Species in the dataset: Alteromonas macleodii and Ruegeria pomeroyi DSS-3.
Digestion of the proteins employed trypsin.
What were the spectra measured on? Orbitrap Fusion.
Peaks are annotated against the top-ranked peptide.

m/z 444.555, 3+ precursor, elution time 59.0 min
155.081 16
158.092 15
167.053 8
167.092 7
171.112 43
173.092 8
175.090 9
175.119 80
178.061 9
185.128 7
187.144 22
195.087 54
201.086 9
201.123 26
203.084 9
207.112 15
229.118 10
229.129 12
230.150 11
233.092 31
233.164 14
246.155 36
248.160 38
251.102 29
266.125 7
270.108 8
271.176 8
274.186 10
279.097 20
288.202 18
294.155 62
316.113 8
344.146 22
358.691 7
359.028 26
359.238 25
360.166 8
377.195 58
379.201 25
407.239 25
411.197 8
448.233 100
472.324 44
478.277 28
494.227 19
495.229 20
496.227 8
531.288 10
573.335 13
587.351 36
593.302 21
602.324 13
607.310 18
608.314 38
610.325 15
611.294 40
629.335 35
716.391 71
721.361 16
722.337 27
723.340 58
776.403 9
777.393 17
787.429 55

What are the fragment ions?
158.092 [y1-NH3] | 167.092 [a2] | 175.119 [y1] | 195.087 [b2] | 229.129 [y2-NH3] | 246.155 [y2] | 294.155 [b3] | 360.166 [y3-NH3] | 377.195 [y3] | 407.239 [b4] | 448.233 [y4] | 478.277 [b5] | 593.302 [b6] | 611.294 [y5] | 721.361 [b7]

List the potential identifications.
GHVLADQYAMAR
Confidence in the match: confident, 99%
Looks chimeric with: VAEDIALR (2+), giving 171.112 [b2] | 288.202 [y2] | 359.238 [y3] | 472.324 [y4] | 587.351 [y5] | 716.391 [y6] | 787.429 [y7]